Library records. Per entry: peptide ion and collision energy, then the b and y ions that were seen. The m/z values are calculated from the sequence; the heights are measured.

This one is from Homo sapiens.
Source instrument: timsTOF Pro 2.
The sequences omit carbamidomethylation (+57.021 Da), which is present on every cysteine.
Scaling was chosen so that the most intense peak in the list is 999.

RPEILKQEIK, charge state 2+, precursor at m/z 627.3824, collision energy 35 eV
260.20 932 y2
389.24 999 y3
496.29 283 b4
609.37 526 b5
737.47 446 b6
758.48 135 y6
994.57 283 b8
1000.60 283 y8
1097.66 310 y9

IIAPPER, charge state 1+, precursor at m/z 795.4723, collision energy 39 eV
395.27 999 b4
401.21 128 y3
492.32 453 b5
498.27 848 y4
569.30 128 y5
621.36 558 b6
682.39 779 y6

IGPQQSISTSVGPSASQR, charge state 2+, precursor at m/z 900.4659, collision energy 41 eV
390.21 477 y3
396.22 619 b4
461.25 212 y4
524.28 699 b5
548.28 469 y5
611.31 300 b6
645.33 619 y6
702.35 999 y7
724.40 300 b7
801.42 716 y8
888.45 371 y9
912.48 212 b9
989.50 424 y10
1076.53 195 y11
1098.58 318 b11
1155.60 106 b12
1189.62 416 y12
1276.65 292 y13
1339.69 177 b14
1404.71 97 y14
1410.72 239 b15
1497.75 106 b16

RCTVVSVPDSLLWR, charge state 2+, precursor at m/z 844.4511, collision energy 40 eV
587.37 867 y4
616.32 189 b5
674.40 999 y5
802.42 811 b7
886.48 415 y7
1014.50 452 b9
1072.58 189 y9
1214.62 396 b11
1270.72 189 y11
1327.70 264 b12
1371.76 603 y12
1531.79 735 y13

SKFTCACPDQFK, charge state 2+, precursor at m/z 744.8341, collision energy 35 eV
294.18 153 y2
363.20 458 b3
422.24 305 y3
634.32 999 y5
695.32 139 b6
794.35 347 y6
855.35 166 b7
865.39 333 y7
1025.42 305 y8
1126.47 666 y9
1273.53 347 y10

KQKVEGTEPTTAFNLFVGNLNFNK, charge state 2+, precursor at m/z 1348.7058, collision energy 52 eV
385.26 303 b3
613.37 999 b5
635.35 394 y5
771.44 409 b7
806.42 424 y7
997.53 197 b9

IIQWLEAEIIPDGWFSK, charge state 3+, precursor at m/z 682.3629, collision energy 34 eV
381.21 314 y3
418.70 771 y7++
541.31 157 b4
567.29 428 y4
624.31 614 y5
654.40 357 b5
836.39 999 y7
949.48 285 y8
983.52 357 b8
1062.56 728 y9

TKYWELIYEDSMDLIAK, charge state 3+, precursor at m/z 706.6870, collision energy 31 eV
331.23 182 y3
345.70 377 y6++
389.21 339 y7++
393.21 421 b3
411.21 534 b6++
444.32 320 y4
467.76 390 b7++
511.25 138 y9++
559.34 471 y5
579.29 352 b4
592.78 408 y10++
649.32 515 y11++
690.39 415 y6
708.34 716 b5
777.42 559 y7
821.42 980 b6
892.44 741 y8
934.50 999 b7
1021.49 547 y9
1097.57 63 b8
1184.55 283 y10
1226.61 69 b9
1674.74 258 b13

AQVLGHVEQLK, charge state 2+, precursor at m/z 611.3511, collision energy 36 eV
299.17 939 b3
388.26 149 y3
517.30 462 y4
616.37 298 y5
753.43 298 y6
810.45 164 y7
923.53 597 y8
962.51 999 b9
1022.60 477 y9

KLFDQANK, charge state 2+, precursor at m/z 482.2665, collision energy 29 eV
242.19 323 b2
261.16 494 y2
332.19 696 y3
389.25 726 b3
460.25 656 y4
504.28 838 b4
575.28 999 y5
703.38 202 b6
722.35 878 y6
835.43 101 y7

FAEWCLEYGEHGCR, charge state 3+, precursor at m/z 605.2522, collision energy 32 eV
219.11 476 b2
265.12 663 y4++
335.15 226 y2
348.16 804 b3
358.15 312 y6++
392.17 343 y3
439.68 851 y7++
504.20 195 y8++
529.23 601 y4
560.75 999 y9++
640.76 679 y10++
658.27 523 y5
715.29 492 y6
733.80 343 y11++
820.32 203 b13++
878.36 203 y7
1007.40 468 y8
1120.48 515 y9
1280.51 468 y10

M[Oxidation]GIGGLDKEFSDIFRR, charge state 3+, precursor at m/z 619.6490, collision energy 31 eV
318.15 200 b3
397.22 922 y6++
459.22 999 b9++
591.37 768 y4
599.32 400 y9++
656.84 784 y10++
660.30 645 b7
741.89 507 y12++
770.40 522 y13++
826.94 369 y14++
1064.51 338 b10

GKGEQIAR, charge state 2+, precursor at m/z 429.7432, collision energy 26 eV
246.16 736 y2
359.24 361 y3
487.30 139 y4
500.25 860 b5
613.33 153 b6
616.34 361 y5
673.36 999 y6